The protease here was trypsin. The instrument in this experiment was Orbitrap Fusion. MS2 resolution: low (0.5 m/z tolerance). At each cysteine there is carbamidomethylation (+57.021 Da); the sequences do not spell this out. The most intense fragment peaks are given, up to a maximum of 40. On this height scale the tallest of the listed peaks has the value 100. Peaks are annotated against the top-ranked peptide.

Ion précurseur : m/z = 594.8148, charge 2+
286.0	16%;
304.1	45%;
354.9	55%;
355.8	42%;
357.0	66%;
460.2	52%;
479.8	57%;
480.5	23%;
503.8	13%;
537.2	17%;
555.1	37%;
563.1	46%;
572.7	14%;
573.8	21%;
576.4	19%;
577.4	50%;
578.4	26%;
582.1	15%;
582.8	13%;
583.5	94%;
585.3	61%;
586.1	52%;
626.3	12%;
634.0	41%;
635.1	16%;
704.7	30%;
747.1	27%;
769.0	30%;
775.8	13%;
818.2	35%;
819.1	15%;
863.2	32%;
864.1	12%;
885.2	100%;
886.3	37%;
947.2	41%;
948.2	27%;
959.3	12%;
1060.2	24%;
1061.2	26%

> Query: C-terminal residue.
Arginine, R.

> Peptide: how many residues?
A total of 11 residues.

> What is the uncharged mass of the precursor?
Neutral mass = 2 × (m/z − 1.00728) = 1187.615 Da.

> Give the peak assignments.
304.1	y2 +ER
563.1	y5 +GSD
634.0	y6 +A
747.1	y7 +L
818.2	y8 +A
947.2	y9 +E
1060.2	y10 +I
555.1	b5
626.3	b6 +A
885.2	b9 +GSD
286.0	y2-H2O
537.2	b5-H2O
585.3	prec-H2O++
635.1	y6 M+1
819.1	y8 M+1
886.3	b9 M+1
948.2	y9 M+1

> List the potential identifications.
KIEALAGSDER (confidence 0.99)

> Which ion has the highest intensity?
For m/z 885.2, the assignment is b9: the first 9 residues (KIEALAGSD), charge 1+.

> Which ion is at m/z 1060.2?
At m/z 1060.2 the ion is y10, which denotes the last 10 residues (IEALAGSDER), charge 1+.